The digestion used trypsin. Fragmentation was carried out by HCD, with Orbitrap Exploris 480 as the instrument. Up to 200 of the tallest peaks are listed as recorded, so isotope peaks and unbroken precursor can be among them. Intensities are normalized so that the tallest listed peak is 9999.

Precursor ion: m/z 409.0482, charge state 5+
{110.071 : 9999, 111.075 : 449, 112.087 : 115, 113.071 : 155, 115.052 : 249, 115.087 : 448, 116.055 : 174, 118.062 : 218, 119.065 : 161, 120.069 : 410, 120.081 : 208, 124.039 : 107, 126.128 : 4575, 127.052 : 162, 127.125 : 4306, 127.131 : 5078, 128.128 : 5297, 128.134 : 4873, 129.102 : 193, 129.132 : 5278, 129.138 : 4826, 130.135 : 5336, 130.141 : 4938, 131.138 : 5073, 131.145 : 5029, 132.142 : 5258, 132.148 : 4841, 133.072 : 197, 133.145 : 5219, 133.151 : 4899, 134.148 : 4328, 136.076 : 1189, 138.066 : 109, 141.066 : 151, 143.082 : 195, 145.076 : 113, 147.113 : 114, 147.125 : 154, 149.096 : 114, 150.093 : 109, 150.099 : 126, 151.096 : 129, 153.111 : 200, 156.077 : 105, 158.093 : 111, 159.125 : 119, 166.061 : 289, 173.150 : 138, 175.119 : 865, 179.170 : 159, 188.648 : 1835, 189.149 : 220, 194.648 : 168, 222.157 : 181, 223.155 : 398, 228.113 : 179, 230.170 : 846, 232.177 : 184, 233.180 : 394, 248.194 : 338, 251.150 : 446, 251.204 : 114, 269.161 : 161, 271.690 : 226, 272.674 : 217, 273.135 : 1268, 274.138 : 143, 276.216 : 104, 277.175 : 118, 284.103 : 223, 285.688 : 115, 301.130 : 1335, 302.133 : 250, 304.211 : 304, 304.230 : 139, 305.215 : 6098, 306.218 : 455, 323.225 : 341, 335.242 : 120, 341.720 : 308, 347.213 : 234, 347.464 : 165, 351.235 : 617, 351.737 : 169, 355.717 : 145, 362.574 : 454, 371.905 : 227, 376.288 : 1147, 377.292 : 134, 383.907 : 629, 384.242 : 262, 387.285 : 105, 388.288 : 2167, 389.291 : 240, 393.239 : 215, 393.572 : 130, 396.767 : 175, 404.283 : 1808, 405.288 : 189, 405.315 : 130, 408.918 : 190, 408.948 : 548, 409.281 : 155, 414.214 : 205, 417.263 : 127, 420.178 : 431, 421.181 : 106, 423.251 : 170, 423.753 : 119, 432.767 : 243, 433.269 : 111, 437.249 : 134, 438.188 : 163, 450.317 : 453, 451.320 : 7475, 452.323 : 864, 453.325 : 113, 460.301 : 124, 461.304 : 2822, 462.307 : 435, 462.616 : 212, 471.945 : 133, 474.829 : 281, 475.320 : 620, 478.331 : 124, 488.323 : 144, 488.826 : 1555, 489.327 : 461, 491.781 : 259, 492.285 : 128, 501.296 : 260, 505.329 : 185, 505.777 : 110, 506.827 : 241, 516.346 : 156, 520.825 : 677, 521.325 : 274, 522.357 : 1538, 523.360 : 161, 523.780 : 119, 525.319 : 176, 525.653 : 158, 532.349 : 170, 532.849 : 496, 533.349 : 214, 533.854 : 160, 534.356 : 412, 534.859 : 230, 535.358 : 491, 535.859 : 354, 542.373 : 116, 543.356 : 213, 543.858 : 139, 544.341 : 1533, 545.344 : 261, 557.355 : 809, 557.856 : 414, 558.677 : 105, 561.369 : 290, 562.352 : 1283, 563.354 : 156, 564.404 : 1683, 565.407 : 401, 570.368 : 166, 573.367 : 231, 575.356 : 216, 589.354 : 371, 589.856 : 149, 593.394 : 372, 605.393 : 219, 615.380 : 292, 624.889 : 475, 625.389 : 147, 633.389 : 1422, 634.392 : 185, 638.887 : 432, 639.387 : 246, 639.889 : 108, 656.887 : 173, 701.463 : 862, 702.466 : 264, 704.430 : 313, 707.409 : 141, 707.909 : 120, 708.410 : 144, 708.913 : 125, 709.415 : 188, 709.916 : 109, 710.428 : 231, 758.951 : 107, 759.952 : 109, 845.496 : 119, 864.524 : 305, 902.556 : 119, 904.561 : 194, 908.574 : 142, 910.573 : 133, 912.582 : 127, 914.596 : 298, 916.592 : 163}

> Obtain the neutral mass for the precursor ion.
2040.205 Da, which is the difference m/z − 1.00728 multiplied by 5.

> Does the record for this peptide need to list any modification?
Yes, the peptide bears a TMTpro tag on the N-terminus, oxidation on M3, a TMTpro tag on K4 and a TMTpro tag on K9.

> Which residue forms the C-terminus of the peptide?
That is lysine (K).

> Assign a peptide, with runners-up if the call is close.
  [+304.2071]-VGM[+15.9949]K[+304.2071]HYHLK[+304.2071] - secure

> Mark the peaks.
[(110.071, "immonium H"), (111.075, "immonium H 13C"), (126.128, "reporter"), (127.125, "reporter"), (127.131, "reporter"), (128.128, "reporter"), (128.134, "reporter"), (129.132, "reporter"), (129.138, "reporter"), (130.135, "reporter"), (130.141, "reporter"), (131.138, "reporter"), (131.145, "reporter"), (132.142, "reporter"), (132.148, "reporter"), (133.145, "reporter"), (133.151, "reporter"), (134.148, "reporter"), (136.076, "immonium Y"), (223.155, "int HL-CO"), (251.150, "int HL"), (273.135, "int HY-CO"), (274.138, "int HY-CO 13C"), (301.130, "int HY"), (302.133, "int HY 13C"), (305.215, "tag ion"), (306.218, "tag ion 13C"), (351.235, "y3^2"), (351.737, "y3^2 13C"), (376.288, "a1"), (377.292, "a1 13C"), (393.239, "b5^3"), (393.572, "b5^3 13C"), (404.283, "b1"), (405.288, "b1 13C"), (414.214, "int YHL"), (432.767, "y4^2"), (433.269, "y4^2 13C"), (438.188, "int HYH"), (451.320, "y1"), (452.323, "y1 13C"), (453.325, "y1 13C2"), (461.304, "b2"), (462.307, "b2 13C"), (501.296, "y5^2"), (520.825, "b4^2"), (521.325, "b4^2 13C"), (542.373, "int K[+304.2071]H-CO"), (544.341, "b3-CH4SO"), (545.344, "b3-CH4SO 13C"), (564.404, "y2"), (565.407, "y2 13C"), (570.368, "int K[+304.2071]H"), (589.354, "b5^2"), (589.856, "b5^2 13C"), (701.463, "y3"), (702.466, "y3 13C"), (864.524, "y4")]

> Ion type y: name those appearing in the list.
y1, y2, y3, y4 and y5.

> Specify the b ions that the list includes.
b1, b2, b4 and b5.